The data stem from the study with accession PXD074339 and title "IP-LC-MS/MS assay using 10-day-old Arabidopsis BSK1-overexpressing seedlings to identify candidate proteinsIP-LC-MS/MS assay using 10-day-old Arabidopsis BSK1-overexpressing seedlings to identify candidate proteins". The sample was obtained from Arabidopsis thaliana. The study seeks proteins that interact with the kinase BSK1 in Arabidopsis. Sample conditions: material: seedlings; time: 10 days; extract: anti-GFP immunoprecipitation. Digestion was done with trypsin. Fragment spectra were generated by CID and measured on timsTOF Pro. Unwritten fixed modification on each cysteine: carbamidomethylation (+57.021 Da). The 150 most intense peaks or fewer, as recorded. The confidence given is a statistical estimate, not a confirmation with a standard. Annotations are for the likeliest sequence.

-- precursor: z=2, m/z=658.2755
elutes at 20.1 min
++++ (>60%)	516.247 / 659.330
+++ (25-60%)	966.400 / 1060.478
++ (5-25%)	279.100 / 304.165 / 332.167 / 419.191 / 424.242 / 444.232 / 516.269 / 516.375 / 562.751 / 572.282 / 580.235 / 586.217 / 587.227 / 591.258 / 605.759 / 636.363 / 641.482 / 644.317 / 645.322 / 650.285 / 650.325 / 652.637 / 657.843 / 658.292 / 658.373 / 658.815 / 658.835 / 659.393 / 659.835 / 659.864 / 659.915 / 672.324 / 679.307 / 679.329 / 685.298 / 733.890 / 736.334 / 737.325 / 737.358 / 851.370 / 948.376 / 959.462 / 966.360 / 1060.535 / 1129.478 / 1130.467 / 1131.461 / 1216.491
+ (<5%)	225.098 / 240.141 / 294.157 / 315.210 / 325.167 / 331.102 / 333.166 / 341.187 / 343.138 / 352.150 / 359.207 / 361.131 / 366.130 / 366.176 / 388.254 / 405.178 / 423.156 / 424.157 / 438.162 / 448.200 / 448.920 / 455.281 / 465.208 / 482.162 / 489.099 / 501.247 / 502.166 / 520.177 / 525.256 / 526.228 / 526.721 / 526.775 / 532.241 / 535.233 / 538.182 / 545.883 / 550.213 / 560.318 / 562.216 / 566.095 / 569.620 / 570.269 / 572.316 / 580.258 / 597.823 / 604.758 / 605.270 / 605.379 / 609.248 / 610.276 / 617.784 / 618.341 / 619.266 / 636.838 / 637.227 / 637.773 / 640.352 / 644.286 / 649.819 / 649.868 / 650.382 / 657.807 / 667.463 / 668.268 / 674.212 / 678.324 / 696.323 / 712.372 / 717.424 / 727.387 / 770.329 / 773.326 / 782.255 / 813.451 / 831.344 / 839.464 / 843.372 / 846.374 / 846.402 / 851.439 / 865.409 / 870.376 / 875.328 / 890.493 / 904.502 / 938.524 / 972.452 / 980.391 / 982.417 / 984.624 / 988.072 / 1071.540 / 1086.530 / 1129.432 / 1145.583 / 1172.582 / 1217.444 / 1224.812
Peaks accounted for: y2 +ER 304.165, y3 +D 419.191, y4 +P 516.247, y5 +Y 679.307, y6 +G 736.334, y7 +D 851.370, y8 +D 966.400, y9 +Y 1129.432, y10 +S 1216.491, b4 465.208, b5 +D 580.235, y8-H2O 948.376, b3-H2O 332.167, b5-H2O 562.216
Proposed peptide: VSYDDGYPDER
Reliability: confident, 99%
Modifications: none | Chemical formula: C56H78N14O23 | Monoisotopic mass: 1314.5364 Da | Precursor error: +0.0 ppm | Precursor neutral mass: 1314.536 Da | Peptide ends: one end was not made by the enzyme